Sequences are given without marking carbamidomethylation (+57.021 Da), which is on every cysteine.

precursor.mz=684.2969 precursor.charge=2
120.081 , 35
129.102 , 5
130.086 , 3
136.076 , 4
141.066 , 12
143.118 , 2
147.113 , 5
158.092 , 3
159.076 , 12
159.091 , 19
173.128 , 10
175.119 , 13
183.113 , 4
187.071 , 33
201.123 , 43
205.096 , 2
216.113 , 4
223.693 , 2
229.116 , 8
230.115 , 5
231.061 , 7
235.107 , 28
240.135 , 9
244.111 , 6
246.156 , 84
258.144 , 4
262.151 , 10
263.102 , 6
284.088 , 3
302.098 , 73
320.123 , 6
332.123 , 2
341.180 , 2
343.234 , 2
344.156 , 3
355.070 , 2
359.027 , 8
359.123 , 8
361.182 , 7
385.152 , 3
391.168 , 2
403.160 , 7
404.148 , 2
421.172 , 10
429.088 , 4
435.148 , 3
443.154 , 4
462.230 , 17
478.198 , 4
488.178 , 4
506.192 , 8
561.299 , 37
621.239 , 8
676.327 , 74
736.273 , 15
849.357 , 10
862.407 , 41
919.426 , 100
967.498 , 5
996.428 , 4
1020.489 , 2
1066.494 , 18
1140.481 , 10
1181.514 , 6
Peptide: ADDFGWDVTDAR 99%
Modifications: none
Molecular formula: C59H82N16O22
Explained intensity: 78%
Bonds covered: 10 of 11
Protein: Elongation factor 2 (BJF96_g2398, A0A2J8CTE7)
Location: 621-632
Termini: one end was not made by the enzyme
Residues the ladder does not order: A1-D2
Matched peaks:
919.426: y8
246.156: y2
676.327: y6
302.098: b3
201.123: internal VT
862.407: y7
561.299: y5
120.081: imm(F)
187.071: b2
235.107: internal DF-CO
159.091: imm(W)
1066.494: y9
462.230: y4
175.119: y1
159.076: a2
173.128: internal VT-CO
506.192: b5
231.061: internal DD
361.182: y3
263.102: internal DF
320.123: internal DFG
1181.514: y10
488.178: b5-H2O
183.113: internal VT-H2O
284.088: b3-H2O
435.148: internal DDFG
158.092: y1-NH3
344.156: y3-NH3
205.096: internal FG

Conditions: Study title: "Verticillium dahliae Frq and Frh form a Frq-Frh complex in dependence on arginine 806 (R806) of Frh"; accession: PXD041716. This sample is of Verticillium dahliae JR2 origin. The sample: strain: JR2; material: mycelium; medium: simulated xylem medium; time: 2 days; extract: GFP pull-down eluate. Proteins were subjected to digestion with trypsin. Measured on Q Exactive HF. Where isotope peaks gave a fragment's charge, it was converted to its singly charged m/z.